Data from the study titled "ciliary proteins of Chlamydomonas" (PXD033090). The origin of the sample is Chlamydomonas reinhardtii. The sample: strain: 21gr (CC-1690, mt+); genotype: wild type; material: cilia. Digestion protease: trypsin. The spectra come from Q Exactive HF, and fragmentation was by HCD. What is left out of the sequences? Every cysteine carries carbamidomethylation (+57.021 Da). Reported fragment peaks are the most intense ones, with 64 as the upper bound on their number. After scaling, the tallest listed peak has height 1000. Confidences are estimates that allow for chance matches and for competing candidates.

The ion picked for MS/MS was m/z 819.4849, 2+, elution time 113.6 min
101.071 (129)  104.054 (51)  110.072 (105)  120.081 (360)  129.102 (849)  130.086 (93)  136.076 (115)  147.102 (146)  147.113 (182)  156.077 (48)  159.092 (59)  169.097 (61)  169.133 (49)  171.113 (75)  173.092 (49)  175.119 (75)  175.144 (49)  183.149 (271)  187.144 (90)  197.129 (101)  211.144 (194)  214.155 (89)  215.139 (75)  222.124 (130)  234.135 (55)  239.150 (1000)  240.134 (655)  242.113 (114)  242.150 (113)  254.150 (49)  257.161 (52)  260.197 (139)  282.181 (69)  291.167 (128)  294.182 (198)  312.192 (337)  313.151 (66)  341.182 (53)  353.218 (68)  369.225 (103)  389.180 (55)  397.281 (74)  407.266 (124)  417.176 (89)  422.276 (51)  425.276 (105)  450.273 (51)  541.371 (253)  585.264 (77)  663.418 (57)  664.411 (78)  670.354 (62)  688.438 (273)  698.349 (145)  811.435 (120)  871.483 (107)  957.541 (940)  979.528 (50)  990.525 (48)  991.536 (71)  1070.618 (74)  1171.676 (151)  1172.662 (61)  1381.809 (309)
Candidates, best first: {"QKPITIPGDFPAILK": 0.99}
Modifications: none | Calculated mass: 1636.9552 Da | Error: +0.0 ppm | Intensity explained: 72% | Backbone bonds with an ion: 8 of 14 | Order not fixed by the main ion series: Q1-K2, P3-I4, P7-D9, P11-I13
Labelled peaks: 101.071: a1; 120.081: Imm-F; 129.102: y1-H2O; 130.086: y1-NH3; 147.113: y1; 169.097: internal-PA; 183.149: internal-PI-CO; 187.144: internal-IT-CO; 197.129: internal-IT-H2O; 211.144: internal-PI; 215.139: internal-IT; 239.150: b2-H2O; 240.134: b2-NH3; 257.161: b2; 260.197: y2; 282.181: internal-PAI; 294.182: internal-PIT-H2O; 312.192: internal-PIT; 417.176: internal-PGDF; 425.276: internal-PITI; 450.273: b4-NH3; 541.371: y5; 585.264: internal-PGDFPA; 663.418: b6-H2O; 688.438: y6; 957.541: y9; 1070.618: y10; 1171.676: y11; 1381.809: y13